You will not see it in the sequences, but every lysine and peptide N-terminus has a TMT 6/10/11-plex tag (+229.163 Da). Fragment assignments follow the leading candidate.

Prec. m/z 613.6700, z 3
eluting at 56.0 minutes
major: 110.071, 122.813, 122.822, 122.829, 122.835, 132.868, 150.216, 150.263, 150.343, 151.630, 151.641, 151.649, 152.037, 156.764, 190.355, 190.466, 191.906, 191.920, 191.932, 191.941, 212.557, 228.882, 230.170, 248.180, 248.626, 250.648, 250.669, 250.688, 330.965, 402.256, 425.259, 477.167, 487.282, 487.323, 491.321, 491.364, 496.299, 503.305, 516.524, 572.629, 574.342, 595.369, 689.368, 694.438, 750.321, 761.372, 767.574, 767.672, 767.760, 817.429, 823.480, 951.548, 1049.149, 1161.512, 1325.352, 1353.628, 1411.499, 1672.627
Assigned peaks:
y4	496.299
b6	817.429
b5	689.368
b4	574.342
y5	595.369
y7	823.480
y6	694.438
b3	503.305
b2	402.256
y8	951.548
whole tag	230.170
imm H	110.071
y3	425.259
Proposed sequence: TATADQAQEVVAHIR [99%]
Modified residues: only the fixed ones | Theoretical neutral mass: 1837.9849 Da | Intensity explained: 27% | Backbone bonds with an ion: 11 of 14 | Order taken from the database: T1-A2, H13-R15

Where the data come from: Sample source (organism): Lacticaseibacillus rhamnosus. Conditions of this sample: strain: BS-Pro-8 (KCTC 15876BP); material: bacterial vesicles (extracellular vesicles and cell-derived vesicles, pooled); method: TMT 6-plex, nano-LC C18, Orbitrap Exploris 480; tmt channels: extracellular vesicles and cell-derived vesicles. Enzymatic digestion was performed using trypsin. Method used for fragmentation: HCD.